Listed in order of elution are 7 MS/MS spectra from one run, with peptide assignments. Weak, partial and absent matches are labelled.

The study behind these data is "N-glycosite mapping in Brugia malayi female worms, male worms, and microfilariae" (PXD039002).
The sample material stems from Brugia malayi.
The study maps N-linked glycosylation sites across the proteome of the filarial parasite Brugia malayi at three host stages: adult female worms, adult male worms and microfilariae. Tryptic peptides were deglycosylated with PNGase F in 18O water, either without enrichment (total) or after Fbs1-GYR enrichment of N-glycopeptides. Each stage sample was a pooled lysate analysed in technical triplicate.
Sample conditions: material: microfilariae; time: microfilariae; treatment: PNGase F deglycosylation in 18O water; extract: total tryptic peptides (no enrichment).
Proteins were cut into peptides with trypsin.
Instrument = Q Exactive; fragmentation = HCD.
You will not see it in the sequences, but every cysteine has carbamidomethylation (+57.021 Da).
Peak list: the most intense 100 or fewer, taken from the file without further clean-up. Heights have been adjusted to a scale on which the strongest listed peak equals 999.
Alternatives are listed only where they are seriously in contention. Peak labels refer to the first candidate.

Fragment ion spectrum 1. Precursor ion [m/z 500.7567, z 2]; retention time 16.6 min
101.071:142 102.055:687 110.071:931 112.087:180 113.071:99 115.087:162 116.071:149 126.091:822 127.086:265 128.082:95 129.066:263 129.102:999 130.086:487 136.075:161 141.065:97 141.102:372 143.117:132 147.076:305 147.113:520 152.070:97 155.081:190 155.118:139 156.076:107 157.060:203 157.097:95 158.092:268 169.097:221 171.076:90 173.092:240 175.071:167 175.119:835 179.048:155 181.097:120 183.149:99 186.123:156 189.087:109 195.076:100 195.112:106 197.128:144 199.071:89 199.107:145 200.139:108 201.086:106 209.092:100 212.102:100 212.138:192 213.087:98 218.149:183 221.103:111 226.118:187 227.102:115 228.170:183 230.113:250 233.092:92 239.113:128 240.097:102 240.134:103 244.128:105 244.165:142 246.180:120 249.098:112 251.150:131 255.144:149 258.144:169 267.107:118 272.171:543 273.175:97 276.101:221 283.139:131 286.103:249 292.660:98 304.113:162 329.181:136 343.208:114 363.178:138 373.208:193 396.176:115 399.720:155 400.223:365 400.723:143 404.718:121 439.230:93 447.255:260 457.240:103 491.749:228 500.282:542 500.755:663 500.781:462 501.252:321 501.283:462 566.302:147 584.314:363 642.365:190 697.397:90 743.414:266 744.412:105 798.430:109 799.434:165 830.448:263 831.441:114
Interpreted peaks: -
Candidate peptides: no confident match

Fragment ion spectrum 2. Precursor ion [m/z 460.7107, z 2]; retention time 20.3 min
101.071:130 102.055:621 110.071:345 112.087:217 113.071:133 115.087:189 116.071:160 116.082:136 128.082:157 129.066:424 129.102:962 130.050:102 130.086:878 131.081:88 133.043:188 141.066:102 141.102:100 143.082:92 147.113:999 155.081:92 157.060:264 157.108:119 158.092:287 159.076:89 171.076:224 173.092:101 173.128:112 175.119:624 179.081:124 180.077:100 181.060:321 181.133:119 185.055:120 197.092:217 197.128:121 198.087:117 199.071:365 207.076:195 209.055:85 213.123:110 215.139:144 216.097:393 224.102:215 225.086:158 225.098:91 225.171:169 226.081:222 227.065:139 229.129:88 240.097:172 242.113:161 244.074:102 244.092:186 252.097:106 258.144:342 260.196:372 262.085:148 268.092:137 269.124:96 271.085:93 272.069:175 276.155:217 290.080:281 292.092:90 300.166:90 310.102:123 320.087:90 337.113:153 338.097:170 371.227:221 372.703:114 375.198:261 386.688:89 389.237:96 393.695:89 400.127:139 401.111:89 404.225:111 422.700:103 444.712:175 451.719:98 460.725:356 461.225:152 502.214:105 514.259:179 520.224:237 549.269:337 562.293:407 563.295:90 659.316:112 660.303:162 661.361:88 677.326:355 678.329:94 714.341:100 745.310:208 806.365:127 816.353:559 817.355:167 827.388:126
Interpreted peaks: 147.113 -> y1, 260.196 -> y2, 389.237 -> y3, 549.269 -> y4, 677.326 -> y5, 806.365 -> y6, 244.092 -> b2, 129.102 -> y1-H2O, 130.086 -> y1-NH3, 371.227 -> y3-H2O, 659.316 -> y5-H2O, 660.303 -> y5-NH3, 226.081 -> b2-H2O, 227.065 -> b2-NH3, 216.097 -> a2, 101.071 -> immonium Q, 102.055 -> immonium E, 133.043 -> immonium C(cam), 678.329 -> y5 isotope
Candidate peptides:
#1 NEQCEIK 95%
Formula: C36H61N11O15S
Calculated mass: 919.4069 Da

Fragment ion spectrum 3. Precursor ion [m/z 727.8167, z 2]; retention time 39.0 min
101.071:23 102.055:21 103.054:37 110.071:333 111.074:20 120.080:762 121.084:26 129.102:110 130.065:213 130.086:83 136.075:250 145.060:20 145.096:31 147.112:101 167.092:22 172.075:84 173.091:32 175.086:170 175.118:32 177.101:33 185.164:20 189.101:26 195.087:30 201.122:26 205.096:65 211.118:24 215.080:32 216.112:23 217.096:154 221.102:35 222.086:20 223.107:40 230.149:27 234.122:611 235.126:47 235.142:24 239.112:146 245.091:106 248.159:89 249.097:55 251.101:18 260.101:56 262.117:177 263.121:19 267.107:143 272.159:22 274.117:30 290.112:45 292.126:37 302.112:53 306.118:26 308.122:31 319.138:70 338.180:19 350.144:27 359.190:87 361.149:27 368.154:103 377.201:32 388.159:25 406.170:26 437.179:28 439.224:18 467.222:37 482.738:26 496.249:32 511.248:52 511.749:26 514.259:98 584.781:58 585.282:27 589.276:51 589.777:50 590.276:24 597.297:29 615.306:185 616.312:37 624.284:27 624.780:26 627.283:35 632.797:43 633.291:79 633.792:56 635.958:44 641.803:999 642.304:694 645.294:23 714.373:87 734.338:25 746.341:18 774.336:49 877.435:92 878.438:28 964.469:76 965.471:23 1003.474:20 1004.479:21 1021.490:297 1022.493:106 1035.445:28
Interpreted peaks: -
Candidate peptides: unassigned

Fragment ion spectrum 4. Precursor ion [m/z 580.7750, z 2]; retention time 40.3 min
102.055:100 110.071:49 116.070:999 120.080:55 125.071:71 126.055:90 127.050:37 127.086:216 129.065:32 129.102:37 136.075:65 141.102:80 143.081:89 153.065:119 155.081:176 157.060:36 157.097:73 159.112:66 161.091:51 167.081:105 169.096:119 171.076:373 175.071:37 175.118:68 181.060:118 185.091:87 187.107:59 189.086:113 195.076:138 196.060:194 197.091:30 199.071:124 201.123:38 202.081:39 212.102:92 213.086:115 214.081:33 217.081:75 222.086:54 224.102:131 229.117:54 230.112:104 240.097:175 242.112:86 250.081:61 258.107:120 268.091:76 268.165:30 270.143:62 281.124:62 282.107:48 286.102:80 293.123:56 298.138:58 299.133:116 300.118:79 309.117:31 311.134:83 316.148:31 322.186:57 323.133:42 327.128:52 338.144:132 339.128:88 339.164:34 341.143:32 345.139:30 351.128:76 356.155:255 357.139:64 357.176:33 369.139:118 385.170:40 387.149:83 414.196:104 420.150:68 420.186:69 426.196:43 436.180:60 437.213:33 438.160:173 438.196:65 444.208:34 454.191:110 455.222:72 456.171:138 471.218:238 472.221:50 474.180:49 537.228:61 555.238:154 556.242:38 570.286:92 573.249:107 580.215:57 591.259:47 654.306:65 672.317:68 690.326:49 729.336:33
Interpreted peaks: 116.070 -> y1, 230.112 -> y2, 414.196 -> y4, 471.218 -> y5, 570.286 -> y6, 217.081 -> b2, 591.259 -> b6, 690.326 -> b7, 212.102 -> y2-H2O, 213.086 -> y2-NH3, 299.133 -> y3-H2O, 300.118 -> y3-NH3, 454.191 -> y5-NH3, 199.071 -> b2-H2O, 286.102 -> b3-H2O, 387.149 -> b4-H2O, 474.180 -> b5-H2O, 573.249 -> b6-H2O, 672.317 -> b7-H2O, 729.336 -> b8-H2O, 102.055 -> a1, 189.086 -> a2, 224.102 -> internal GPS-H2O, 242.112 -> internal GPS, 356.155 -> internal GPSN, 472.221 -> y5 isotope
Candidate peptides:
#1 ESSTSVVGPSNP 95%
Formula: C47H77N13O21
Calculated mass: 1159.5357 Da

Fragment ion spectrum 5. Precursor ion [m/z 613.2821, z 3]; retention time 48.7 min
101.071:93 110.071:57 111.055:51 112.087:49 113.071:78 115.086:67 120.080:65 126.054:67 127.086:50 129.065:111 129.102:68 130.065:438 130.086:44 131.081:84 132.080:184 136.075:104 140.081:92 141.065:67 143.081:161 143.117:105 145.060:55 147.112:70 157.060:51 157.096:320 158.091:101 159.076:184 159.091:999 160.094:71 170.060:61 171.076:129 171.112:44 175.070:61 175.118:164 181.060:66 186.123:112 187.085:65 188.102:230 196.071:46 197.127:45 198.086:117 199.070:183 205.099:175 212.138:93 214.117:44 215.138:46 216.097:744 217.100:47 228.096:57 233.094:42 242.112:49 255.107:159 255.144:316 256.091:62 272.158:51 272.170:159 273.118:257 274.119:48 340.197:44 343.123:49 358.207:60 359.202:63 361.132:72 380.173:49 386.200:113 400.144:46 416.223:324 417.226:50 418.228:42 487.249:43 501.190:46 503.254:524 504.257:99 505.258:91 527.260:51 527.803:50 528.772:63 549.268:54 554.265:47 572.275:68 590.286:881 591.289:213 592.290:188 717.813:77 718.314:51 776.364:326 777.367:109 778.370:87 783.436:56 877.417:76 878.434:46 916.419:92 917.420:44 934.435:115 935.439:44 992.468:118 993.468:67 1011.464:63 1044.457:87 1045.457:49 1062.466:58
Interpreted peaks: -
Candidate peptides: not identified

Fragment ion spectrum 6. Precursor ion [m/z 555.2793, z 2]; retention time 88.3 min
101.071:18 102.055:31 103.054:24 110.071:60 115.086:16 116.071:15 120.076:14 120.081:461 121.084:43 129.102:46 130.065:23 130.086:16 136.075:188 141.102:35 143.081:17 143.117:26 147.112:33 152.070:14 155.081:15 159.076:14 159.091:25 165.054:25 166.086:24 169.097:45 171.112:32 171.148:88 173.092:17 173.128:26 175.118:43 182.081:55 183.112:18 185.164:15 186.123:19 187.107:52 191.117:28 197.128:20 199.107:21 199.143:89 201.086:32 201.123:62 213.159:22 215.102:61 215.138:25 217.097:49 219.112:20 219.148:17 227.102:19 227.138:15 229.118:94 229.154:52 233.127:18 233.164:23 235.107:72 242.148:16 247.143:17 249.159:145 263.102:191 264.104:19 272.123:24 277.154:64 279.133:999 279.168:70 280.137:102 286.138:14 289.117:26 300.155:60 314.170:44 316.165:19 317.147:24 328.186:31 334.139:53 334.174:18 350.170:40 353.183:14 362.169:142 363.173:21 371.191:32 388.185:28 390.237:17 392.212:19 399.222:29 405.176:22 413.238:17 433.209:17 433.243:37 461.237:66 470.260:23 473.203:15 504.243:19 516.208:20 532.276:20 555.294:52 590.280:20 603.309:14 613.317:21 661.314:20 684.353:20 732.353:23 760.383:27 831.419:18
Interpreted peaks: -
Candidate peptides: no confident match

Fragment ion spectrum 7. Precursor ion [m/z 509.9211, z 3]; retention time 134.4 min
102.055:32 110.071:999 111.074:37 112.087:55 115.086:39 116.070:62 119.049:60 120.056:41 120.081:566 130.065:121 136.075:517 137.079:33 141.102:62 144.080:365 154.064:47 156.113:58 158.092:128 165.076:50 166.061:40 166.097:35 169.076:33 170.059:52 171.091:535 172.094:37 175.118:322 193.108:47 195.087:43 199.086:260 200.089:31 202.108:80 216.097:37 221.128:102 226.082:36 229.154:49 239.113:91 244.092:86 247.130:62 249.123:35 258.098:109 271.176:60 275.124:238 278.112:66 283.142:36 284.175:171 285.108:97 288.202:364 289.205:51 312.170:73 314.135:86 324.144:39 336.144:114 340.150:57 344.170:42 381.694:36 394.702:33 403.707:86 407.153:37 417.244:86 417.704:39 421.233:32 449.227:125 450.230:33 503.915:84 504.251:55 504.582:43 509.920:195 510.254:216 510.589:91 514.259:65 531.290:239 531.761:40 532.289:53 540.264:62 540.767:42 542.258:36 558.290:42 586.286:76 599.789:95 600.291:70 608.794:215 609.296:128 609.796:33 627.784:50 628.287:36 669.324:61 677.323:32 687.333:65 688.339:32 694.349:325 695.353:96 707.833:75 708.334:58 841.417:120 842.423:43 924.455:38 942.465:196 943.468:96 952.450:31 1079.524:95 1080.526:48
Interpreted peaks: -
Candidate peptides: unknown